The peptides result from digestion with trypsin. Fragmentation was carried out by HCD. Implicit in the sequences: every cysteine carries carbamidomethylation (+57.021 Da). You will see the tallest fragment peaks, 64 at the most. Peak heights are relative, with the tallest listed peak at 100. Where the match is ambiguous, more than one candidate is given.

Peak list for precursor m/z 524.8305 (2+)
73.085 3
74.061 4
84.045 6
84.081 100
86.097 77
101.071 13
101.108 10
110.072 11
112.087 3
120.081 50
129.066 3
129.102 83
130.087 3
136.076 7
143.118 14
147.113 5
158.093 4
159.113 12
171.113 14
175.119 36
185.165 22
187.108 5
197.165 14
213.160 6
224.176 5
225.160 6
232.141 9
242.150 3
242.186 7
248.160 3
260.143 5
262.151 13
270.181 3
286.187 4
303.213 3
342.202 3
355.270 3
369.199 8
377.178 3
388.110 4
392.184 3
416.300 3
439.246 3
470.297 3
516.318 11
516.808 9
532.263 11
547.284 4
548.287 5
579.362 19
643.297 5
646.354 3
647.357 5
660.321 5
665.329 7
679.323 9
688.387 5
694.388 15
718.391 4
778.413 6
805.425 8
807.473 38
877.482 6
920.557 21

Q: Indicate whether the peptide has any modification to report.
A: No, none.

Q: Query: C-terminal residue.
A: It is arginine (R).

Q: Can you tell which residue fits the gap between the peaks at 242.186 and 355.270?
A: The residue mass of leucine or isoleucine (L/I) is 113.084, which matches the gap of 113.084.

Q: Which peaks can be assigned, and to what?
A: y1 (175.119), y2 (303.213), y3 (416.300), y4 (579.362), y5 (694.388), y6 (807.473), y7 (920.557), b2 (242.186), b3 (355.270), b4 (470.297), y1-17 (158.093), y2-17 (286.187), b2-18 (224.176), b2-17 (225.160), a1 (101.108), prec-17^2+ (516.318), internal-LLD (342.202), internal-LDY (392.184), imm. K-17 (84.081), imm. L/I (86.097), imm. R-17 (112.087), imm. Y (136.076)

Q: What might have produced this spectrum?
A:
1. KLLDYLKR	confident
Likely also present: GALSAVVADSR, charge 2, m/z 523.29; its peaks: b2 (129.066), b3 (242.150), y2 (262.151), y3 (377.178), y5 (547.284), y6 (646.354)